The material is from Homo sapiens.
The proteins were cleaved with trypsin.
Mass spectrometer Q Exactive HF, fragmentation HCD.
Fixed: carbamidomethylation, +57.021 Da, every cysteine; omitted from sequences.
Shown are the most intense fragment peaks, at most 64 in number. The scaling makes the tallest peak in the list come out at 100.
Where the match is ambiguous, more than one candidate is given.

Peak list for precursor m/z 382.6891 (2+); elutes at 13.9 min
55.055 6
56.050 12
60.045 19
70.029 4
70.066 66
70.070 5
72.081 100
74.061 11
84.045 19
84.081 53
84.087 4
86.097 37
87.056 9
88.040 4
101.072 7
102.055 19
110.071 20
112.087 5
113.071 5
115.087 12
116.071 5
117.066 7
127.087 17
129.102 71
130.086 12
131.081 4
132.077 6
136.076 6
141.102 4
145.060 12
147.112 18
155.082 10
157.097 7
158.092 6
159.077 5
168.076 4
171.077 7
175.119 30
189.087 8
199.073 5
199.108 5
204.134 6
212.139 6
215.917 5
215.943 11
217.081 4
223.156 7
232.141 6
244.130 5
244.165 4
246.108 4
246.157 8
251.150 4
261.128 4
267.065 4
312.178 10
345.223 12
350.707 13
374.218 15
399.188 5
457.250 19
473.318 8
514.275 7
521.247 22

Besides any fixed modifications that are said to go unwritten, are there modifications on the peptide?
Yes. What should be reported: oxidation on M4.

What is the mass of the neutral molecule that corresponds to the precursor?
By the relation M = (m/z − 1.00728) × 2, M is 763.364 Da.

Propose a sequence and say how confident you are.
#1 SGVM[+15.9949]QAR - probable

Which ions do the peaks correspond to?
175.12 y(1), 246.16 y(2), 374.22 y(3), 521.25 y(4), 261.13 y(4)++, 145.06 b(2), 244.13 b(3), 158.09 y(1)-NH3, 457.25 y(4)-CH4SO, 60.05 a(1), 117.07 a(2), 72.08 immonium V, 84.05 immonium Q-NH3, 101.07 immonium Q, 112.09 immonium R-NH3

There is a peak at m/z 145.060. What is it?
The ion observed at m/z 145.060 is b(2). It represents the first 2 residues (SG), charge 1+.